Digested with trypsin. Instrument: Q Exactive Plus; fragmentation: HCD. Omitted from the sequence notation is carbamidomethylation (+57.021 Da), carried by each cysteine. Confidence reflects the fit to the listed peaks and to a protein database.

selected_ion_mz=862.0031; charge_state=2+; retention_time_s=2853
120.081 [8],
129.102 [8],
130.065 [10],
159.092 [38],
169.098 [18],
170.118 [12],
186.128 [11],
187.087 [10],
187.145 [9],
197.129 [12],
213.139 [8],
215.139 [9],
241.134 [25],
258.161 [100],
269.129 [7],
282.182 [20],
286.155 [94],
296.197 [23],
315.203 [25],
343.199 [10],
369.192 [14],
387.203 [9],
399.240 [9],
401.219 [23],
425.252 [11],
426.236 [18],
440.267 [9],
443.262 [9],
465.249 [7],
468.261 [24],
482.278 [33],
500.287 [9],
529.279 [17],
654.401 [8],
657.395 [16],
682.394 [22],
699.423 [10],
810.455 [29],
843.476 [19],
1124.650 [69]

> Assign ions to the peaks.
{"y3 +PAK": 315.203, "y4 +Q": 443.262, "y5 +K(hib)": 657.395, "y6 +W": 843.476, "y9 +PAI": 1124.650, "b2 +WV": 286.155, "b3 +I": 399.240, "b4 +T": 500.287, "y1-H2O": 129.102, "y4-H2O": 425.252, "y4-NH3": 426.236, "b4-H2O": 482.278, "a2": 258.161, "internal-PA": 169.098, "internal-IT-CO": 187.145, "internal-VP": 197.129, "internal-IT": 215.139, "internal-PAI": 282.182, "internal-K(hib)Q": 343.199, "internal-WK(hib)": 401.219, "internal-PAIW": 468.261, "internal-WK(hib)Q": 529.279, "internal-PAIWK(hib)": 682.394, "internal-PAIWK(hib)Q": 810.455, "imm(W)": 159.092}

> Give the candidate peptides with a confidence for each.
WVITVPAIWK(hib)QPAK, very likely; alternatively WVLTVPAIWK(hib)QPAK, long shot
The I/L forms fit the peaks equally well.

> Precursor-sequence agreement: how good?
Against the calculated m/z of 862.0007, the error is +2.8 ppm.